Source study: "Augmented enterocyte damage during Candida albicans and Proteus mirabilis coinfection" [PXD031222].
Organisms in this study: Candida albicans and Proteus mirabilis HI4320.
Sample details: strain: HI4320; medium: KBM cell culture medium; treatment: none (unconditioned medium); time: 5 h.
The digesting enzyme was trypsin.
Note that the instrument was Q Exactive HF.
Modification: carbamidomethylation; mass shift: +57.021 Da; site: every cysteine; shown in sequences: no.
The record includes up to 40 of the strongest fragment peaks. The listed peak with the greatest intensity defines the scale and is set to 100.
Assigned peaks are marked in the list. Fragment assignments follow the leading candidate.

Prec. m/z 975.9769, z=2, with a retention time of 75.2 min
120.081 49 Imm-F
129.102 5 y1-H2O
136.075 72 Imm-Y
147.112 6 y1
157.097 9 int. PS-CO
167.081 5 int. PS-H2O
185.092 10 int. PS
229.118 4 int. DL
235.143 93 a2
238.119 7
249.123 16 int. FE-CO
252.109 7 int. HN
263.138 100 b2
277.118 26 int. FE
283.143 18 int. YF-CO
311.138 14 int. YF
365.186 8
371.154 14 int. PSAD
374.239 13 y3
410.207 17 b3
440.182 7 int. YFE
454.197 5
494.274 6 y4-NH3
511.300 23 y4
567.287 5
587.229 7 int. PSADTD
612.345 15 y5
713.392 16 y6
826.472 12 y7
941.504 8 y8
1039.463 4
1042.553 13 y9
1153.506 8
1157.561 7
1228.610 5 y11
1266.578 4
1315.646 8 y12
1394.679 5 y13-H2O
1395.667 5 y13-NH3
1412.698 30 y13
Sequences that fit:
1. VYFEPSADTDLTTHNLK, 99%
PTMs: none
Intensity explained: 93%
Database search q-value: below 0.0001
Taxon: Proteus mirabilis